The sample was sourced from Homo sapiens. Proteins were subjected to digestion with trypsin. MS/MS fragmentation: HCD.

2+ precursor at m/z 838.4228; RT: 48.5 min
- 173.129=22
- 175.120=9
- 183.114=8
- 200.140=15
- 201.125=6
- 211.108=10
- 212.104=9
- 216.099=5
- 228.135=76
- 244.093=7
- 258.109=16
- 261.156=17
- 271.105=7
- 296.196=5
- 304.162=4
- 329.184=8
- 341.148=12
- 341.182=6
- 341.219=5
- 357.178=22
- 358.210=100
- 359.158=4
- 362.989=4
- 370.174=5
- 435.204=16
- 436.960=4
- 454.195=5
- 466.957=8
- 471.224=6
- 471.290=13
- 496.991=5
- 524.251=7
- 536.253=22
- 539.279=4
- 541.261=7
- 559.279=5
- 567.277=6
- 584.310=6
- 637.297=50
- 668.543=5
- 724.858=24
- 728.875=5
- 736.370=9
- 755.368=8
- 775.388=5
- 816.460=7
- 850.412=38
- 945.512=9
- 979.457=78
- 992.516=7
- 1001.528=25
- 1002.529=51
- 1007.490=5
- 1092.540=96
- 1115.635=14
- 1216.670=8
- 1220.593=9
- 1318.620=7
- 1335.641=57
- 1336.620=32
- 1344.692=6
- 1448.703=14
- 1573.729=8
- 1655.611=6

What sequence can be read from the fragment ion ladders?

The 2+ precursor at m/z 838.4228 corresponds to a neutral mass of 1674.831 Da.

y ions in order from the C-terminus, measured from water plus a proton (19.018):
y1 175.120: +156.102 = R
y2 304.162: +129.042 = E
y3 435.204: +131.042 = M
y4 536.253: +101.049 = T
y5 637.297: +101.044 = T
y6 736.370: +99.073 = V
y7 850.412: +114.042 = N
y8 979.457: +129.045 = E
y9 1092.540: +113.083 = L/I
y10 1220.593: +128.053 = Q
y12 1448.703: +228.110 = possibly D + L/I, or E + V, or M + P (order not shown)
From the last y ion to the whole peptide (MH+): 227.14 = possibly A + R, or L/I + N, or Q + V (order not shown)

b-ion series, N-terminus onward, starting at 1.007 (a proton):
b2 228.135: +227.128 = possibly A + R, or L/I + N, or Q + V (order not shown)
b3 341.219: +113.084 = L/I
b5 584.310: +243.091 = possibly D + Q, or E + N, or G + W (order not shown)

From b 341.219, y 1220.593 and the neutral mass: 115.03 = maybe D

The steps fix (227.128 Da)L(115.03 Da)QLENVTTMER, where a mass stands for residues that they leave open. L is written for L/I.

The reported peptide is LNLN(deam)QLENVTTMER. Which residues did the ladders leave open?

LN weighs 227.127, for the gap of 227.128.
N(deam) weighs 115.027, for the gap of 115.03.
Calculated mass 1674.825 Da; observed 1674.831 Da.

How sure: 0.95
Identified fragments:
internal VT-CO	173.13
y1+	175.12
internal VT-H2O	183.11
a2+	200.14
internal VT	201.13
b2-NH3+	211.11
internal N(deam)Q-CO	216.10
b2+	228.14
internal N(deam)Q	244.09
y2+	304.16
b3+	341.22
internal LN(deam)Q	357.18
y3+	435.20
internal NLN(deam)Q	471.22
y4+	536.25
b5-NH3+	567.28
b5+	584.31
y5+	637.30
y12++	724.86
y6+	736.37
y7+	850.41
y8+	979.46
y9+	1092.54
y10+	1220.59
y11+	1335.64
y12+	1448.70